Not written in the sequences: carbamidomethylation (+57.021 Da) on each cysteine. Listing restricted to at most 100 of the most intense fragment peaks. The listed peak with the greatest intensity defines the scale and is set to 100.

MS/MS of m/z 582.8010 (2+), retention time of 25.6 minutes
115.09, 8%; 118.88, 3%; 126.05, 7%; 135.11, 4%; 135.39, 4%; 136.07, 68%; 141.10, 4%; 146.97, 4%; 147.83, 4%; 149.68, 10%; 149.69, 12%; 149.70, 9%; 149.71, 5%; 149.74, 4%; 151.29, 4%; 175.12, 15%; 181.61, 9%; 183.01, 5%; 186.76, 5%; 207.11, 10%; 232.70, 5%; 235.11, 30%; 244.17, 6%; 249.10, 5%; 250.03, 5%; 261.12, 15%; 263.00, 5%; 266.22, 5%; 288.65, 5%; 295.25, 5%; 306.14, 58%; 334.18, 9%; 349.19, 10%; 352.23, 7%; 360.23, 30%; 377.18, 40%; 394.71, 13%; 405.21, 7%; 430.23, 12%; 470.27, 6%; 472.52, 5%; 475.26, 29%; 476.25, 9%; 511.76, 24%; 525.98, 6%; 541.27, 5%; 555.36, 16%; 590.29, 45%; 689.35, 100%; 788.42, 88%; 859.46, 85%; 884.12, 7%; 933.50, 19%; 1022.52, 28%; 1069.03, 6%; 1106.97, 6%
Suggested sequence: AAYAVVDDGKR [very high]
Mods: none | Chemical formula: C50H81N15O17 | Monoisotopic mass: 1163.5935 Da | Matched intensity: 75% | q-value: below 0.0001 | Neutral mass: 1163.587 Da | Residues whose order the peaks leave open: G9-K10
Fragment matches:
115.09: a2
136.07: imm Y
175.12: y1
207.11: internal AY-CO
235.11: internal AY
306.14: b3
334.18: internal YAV
349.19: a4
360.23: y3
377.18: b4
394.71: y7 2+
405.21: internal AYAV
430.23: y8 2+
475.26: y4
476.25: b5
511.76: y9 2+
590.29: y5
689.35: y6
788.42: y7
859.46: y8
1022.52: y9

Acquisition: Peptides were produced with trypsin as the protease. Instrument = Orbitrap Fusion Lumos; fragmentation = HCD.